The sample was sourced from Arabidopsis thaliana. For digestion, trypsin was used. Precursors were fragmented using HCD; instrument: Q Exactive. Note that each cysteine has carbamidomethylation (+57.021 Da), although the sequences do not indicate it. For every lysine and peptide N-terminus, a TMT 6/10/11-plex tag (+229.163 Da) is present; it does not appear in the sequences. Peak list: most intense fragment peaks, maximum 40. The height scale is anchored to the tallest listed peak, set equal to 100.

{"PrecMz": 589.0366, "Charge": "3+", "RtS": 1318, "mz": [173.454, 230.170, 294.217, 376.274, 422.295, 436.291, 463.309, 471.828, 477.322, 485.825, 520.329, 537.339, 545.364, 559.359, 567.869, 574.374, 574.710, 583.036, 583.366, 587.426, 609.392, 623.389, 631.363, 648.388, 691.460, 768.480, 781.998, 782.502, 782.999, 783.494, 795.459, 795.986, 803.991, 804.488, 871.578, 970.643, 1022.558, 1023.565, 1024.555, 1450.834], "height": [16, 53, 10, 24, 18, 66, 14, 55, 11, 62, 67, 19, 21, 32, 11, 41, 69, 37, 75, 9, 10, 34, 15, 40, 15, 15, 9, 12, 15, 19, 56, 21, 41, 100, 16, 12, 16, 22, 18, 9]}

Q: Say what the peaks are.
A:
  376.274 y1
  463.309 y2
  520.329 y3
  648.388 y4
  795.459 y5
  587.426 b1
  294.217 b1 2+
  871.578 b4
  436.291 b4 2+
  970.643 b5
  485.825 b5 2+
  559.359 b6 2+
  623.389 b7 2+
  631.363 y4-NH3
  583.036 prec-H2O 3+
  583.366 prec-NH3 3+
  230.170 cleaved tag

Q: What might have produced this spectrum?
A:
1. KLGNVFQGSK, probability 0.99

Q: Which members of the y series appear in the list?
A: y1, y2, y3, y4 and y5.

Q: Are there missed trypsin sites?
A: n = 1; after K1.

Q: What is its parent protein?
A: (thale cress) hypothetical protein (At4g39150, A0A384LIF6), residues 307 to 316.